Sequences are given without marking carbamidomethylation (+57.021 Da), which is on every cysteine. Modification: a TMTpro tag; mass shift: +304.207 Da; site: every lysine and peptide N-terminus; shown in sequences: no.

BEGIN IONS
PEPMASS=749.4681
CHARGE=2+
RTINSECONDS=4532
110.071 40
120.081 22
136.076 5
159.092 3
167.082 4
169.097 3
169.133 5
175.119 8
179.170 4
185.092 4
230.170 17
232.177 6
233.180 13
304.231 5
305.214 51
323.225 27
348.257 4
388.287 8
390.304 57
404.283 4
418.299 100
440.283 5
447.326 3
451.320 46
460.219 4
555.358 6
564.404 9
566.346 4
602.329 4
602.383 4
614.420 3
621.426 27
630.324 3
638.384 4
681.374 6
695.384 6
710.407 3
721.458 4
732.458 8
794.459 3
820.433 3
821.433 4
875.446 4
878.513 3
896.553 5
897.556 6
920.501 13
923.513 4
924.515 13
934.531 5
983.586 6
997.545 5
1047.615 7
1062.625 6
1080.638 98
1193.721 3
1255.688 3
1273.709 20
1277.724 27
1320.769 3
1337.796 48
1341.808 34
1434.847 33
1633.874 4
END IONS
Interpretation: IPSFQGLK
Chance of being right: 99%
Competing matches: none close
Explained intensity: 52%
Bonds covered: 6 of 7
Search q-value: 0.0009
Residues whose order the peaks leave open: F4-Q5
Peak labels: 451.32 [y1] | 564.40 [y2] | 621.43 [y3] | 896.55 [y5] | 983.59 [y6] | 1080.64 [y7] | 418.30 [b1] | 602.38 [b3] | 934.53 [b6] | 1047.62 [b7] | 732.46 [y4-17] | 1062.63 [y7-18] | 390.30 [a1] | 167.08 [PS-18 internal] | 185.09 [PS internal] | 460.22 [PSFQ internal] | 630.32 [PSFQGL internal] | 120.08 [F immonium] | 305.21 [cleaved tag]

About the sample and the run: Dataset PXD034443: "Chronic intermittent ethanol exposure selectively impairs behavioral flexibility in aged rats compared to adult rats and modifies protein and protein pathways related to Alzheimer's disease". In terms of species, the sample is from Rattus norvegicus. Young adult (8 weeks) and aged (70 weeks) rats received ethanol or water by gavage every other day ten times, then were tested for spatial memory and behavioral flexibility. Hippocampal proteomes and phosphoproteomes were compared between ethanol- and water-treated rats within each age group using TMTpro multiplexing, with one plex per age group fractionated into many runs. Recorded for this sample: material: hippocampus; time: aged (70 weeks old at start); tmt mix: ethanol gavage and water gavage rats; fraction: 21. Enzyme: trypsin. Acquisition was done on Q Exactive HF.